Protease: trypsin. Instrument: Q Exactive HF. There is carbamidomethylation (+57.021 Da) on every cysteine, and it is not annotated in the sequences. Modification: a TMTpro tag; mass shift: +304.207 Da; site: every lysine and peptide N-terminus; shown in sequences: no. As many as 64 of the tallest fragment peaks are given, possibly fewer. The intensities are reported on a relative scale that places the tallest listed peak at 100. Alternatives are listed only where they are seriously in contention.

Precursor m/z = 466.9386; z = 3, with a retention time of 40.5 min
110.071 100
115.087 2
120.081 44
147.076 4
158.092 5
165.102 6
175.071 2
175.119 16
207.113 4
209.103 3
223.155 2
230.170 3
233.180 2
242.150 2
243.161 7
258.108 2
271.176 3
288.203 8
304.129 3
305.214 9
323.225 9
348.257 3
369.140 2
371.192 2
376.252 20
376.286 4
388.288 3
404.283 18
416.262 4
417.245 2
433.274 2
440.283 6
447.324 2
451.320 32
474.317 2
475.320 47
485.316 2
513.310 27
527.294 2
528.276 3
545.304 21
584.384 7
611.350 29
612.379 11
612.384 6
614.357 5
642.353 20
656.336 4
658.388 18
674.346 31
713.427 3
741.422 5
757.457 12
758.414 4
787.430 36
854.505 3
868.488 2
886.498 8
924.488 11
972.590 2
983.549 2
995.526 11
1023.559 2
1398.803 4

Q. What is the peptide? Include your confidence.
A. VAHLEEQLR, very strong

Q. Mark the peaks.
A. 110.071 = Imm-H, 158.092 = y1-NH3, 175.119 = y1, 209.103 = int(AH), 242.150 = int(QL), 258.108 = int(EQ), 271.176 = y2-NH3, 288.203 = y2, 305.214 = cleaved tag, 371.192 = int(EQL), 376.286 = a1, 404.283 = b1, 416.262 = y3, 447.324 = a2, 475.320 = b2, 527.294 = y4-H2O, 528.276 = y4-NH3, 545.304 = y4, 584.384 = a3, 612.379 = b3, 656.336 = y5-H2O, 674.346 = y5, 787.430 = y6, 854.505 = b5, 924.488 = y7, 983.549 = b6, 995.526 = y8, 1398.803 = precursor

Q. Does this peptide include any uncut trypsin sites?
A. No, none.

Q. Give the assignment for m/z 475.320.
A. Peak at m/z 475.320, assigned b2: the first 2 residues (VA), charge 1+.

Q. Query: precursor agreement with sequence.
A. The calculated m/z is 466.9390, so the error is -0.8 ppm.